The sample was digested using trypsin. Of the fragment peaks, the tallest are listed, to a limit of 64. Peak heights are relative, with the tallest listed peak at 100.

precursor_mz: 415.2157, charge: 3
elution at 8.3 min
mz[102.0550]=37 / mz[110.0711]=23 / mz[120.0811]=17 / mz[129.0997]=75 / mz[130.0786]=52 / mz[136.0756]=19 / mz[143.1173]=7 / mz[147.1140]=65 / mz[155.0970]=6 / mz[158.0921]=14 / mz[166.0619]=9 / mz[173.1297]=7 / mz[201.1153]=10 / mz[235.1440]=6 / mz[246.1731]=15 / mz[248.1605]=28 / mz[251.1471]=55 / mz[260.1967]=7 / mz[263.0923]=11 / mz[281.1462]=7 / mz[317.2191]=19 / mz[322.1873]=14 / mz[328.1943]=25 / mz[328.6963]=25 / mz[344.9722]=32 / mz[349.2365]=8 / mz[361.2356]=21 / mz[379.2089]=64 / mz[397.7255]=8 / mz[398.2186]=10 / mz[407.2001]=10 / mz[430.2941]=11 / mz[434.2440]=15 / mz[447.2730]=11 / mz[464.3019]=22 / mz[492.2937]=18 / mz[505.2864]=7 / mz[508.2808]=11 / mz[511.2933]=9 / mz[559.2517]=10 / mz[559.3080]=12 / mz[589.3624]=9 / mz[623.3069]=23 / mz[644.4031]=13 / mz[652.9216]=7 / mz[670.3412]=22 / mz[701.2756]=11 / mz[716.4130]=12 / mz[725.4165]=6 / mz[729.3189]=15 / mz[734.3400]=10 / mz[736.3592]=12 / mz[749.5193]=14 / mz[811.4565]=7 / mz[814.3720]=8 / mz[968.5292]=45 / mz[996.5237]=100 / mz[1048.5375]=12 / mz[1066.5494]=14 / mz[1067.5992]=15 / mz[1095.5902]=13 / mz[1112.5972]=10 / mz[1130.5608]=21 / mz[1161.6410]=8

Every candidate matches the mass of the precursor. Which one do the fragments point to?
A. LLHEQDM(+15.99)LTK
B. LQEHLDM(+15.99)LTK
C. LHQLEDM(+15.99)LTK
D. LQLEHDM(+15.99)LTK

It's C: LHQLEDM(+15.99)LTK.

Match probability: 0.99
Peak assignments:
mz,ion
147.1140,y1+
248.1605,y2+
508.2808,y4+
623.3069,y5+
1130.5608,y9+
251.1471,b2+
379.2089,b3+
492.2937,b4+
736.3592,b6+
559.3080,y5-CH4SO+
734.3400,y6-H2O+
1066.5494,y9-CH4SO+
102.0550,imm E
110.0711,imm H